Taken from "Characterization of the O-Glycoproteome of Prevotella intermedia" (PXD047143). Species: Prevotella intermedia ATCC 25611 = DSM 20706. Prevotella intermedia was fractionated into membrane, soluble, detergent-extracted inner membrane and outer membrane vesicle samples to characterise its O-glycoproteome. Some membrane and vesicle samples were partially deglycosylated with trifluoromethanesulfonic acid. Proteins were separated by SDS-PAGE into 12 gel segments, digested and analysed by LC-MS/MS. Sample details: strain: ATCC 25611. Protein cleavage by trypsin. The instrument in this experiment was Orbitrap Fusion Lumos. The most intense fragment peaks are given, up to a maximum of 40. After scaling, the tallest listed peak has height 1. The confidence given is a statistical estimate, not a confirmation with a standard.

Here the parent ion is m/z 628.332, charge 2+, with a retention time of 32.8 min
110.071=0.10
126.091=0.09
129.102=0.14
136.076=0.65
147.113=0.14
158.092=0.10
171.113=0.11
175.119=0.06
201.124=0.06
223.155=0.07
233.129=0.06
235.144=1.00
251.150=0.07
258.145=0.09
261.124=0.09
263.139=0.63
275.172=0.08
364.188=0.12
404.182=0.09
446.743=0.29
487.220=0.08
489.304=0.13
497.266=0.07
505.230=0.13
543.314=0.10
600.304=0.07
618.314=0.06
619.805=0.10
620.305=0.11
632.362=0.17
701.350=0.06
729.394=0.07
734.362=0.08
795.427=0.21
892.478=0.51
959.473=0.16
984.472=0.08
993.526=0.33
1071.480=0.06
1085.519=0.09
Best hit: YVTPYE[Methyl]TLQK
Conf.: high, 90%
Not ruled out: none in contention
Mods: methylation on E6
Elemental formula: C59H90N12O18
Calculated monoisotopic mass: 1254.6496 Da
Share of listed intensity explained: 75%
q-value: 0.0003
Labelled peaks:
ion	m/z
y1-H2O	129.102
imm(Y)	136.076
y1	147.113
int. VT	201.124
int. PY-CO	233.129
a2	235.144
y2-NH3	258.145
int. PY	261.124
b2	263.139
y2	275.172
b3	364.188
int. PYE[Methyl]	404.182
y7 2+	446.743
y4	489.304
y8 2+	497.266
int. TPYE[Methyl]	505.230
int. PYE[Methyl]TL	618.314
y5	632.362
y6	795.427
y7	892.478
y8	993.526